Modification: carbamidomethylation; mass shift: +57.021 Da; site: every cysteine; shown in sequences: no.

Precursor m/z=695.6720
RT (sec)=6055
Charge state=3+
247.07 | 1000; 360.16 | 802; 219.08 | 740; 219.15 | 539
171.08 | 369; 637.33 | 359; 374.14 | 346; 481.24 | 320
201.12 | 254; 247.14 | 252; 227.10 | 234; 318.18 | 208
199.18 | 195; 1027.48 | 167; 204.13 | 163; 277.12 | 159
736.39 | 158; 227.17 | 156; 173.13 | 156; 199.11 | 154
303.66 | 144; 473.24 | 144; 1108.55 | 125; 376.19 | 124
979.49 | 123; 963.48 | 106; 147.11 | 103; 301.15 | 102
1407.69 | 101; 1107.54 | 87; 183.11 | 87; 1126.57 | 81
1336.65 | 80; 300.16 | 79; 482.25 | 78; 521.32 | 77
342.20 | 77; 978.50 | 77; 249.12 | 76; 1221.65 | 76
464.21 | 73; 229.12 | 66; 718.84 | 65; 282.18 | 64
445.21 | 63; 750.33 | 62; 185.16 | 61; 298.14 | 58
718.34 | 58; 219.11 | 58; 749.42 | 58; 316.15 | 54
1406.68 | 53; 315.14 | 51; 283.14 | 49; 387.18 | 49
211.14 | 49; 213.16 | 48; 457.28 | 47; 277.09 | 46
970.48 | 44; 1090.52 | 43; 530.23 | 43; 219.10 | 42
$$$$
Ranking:
- DMIILPEM[Oxidation]VGSM[Oxidation]VGVYNGK [99%]
Modifications: oxidation on M8 and oxidation on M12
Formula: C90H149N21O29S3
Share of listed intensity explained: 61%
Bond coverage: 13 of 18
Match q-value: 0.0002
Species: Homo sapiens
Residues the ladder does not order: D1-M2, P6-M8, S11-M12, G14-V15
Fragment assignments: 147.11 y1, 204.13 y2, 318.18 y3, 481.24 y4, 637.33 y6, 736.39 y7, 970.48 y9, 1027.48 y10, 1126.57 y11, 750.33 y14^2+, 247.07 b2, 360.16 b3, 473.24 b4, 301.15 y3-NH3, 464.21 y4-NH3, 963.48 y10-CH4SO, 1108.55 y11-H2O, 718.34 y14-CH4SO^2+, 219.08 a2, 199.11 internal PE-CO, 199.18 internal II-CO, 211.14 internal LP, 227.10 internal PE, 227.17 internal II, 277.09 internal EM[Oxidation], 374.14 internal PEM[Oxidation], 530.23 internal PEM[Oxidation]VG, 718.84 y14-CH4SO^2+ 13C

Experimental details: Species in the dataset: Caenorhabditis elegans and Homo sapiens. Digest: trypsin. Precursors were fragmented using HCD; instrument: Q Exactive HF.